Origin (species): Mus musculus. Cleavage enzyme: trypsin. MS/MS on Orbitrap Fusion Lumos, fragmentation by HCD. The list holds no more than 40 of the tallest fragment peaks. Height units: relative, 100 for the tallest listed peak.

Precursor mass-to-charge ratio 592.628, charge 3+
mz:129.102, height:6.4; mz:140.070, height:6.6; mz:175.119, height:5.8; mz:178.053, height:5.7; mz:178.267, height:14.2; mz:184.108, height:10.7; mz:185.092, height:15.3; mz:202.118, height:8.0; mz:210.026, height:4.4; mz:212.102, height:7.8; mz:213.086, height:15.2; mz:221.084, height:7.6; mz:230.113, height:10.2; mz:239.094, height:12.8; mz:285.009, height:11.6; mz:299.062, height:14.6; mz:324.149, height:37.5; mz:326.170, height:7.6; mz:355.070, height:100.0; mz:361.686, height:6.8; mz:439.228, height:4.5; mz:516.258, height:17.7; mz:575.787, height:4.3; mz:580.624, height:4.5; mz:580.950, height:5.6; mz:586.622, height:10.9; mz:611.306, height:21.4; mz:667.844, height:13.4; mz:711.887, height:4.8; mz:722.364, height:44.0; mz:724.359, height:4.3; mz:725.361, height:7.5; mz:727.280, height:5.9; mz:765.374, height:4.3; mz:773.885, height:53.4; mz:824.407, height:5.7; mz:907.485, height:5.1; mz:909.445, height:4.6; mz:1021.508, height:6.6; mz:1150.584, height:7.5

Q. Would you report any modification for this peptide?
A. Negative.

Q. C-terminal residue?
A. Residue: arginine (R).

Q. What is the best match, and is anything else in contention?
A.
1) QTPDLAENGKPWTYR (prob. 0.99)

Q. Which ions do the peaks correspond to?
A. [(175.119, "y1"), (202.118, "a2"), (212.102, "b2-H2O"), (213.086, "b2-NH3"), (230.113, "b2"), (326.170, "int. PDL"), (361.686, "y5²⁺"), (439.228, "y3"), (516.258, "y13³⁺"), (575.787, "y9²⁺"), (586.622, "precursor-H2O³⁺"), (611.306, "y10²⁺"), (667.844, "y11²⁺"), (722.364, "y5"), (725.361, "y12²⁺"), (765.374, "y13-NH3²⁺"), (773.885, "y13²⁺"), (824.407, "y14²⁺"), (907.485, "y7"), (1021.508, "y8"), (1150.584, "y9")]